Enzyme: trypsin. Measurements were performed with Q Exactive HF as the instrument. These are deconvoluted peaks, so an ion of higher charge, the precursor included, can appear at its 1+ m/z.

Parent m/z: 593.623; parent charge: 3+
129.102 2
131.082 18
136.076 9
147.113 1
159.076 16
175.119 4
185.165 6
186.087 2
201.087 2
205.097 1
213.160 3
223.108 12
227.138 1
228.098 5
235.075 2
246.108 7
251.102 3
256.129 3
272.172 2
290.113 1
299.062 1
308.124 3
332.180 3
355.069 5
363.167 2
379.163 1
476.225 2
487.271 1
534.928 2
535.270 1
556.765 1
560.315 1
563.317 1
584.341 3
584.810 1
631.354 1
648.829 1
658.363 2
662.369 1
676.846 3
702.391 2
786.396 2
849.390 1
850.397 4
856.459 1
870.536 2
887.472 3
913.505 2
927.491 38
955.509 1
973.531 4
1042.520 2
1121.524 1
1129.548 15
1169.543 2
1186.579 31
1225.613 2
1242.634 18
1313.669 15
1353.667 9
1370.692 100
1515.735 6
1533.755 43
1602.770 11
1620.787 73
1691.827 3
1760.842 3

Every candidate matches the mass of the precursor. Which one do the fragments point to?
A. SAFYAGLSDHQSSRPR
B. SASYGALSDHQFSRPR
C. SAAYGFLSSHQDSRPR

The peptide is SASYGALSDHQFSRPR (B). Compare the matched b and y ions: 6 for A, 14 for B and 6 for C.

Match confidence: secure
Assigned peaks: 1370.692 [y12] | 1620.787 [y14] | 1533.755 [y13] | 927.491 [y7] | 1242.634 [y10] | 131.082 [a2] | 159.076 [b2] | 1313.669 [y11] | 1129.548 [y9] | 223.108 [int. SY-CO] | 1602.770 [y14-H2O] | 136.076 [immonium Y] | 1353.667 [y12-NH3] | 246.108 [b3] | 1515.735 [y13-H2O] | 228.098 [b3-H2O] | 175.119 [y1] | 1691.827 [y15] | 676.846 [y12-H2O++] | 251.102 [int. SY] | 308.124 [int. SYG] | 272.172 [y2] | 363.167 [int. QFS] | 1042.520 [y8] | 1225.613 [y10-NH3] | 379.163 [int. ASYG] | 648.829 [y11-NH3++] | 290.113 [int. SYG-H2O] | 662.369 [y5] | 556.765 [y9-NH3++]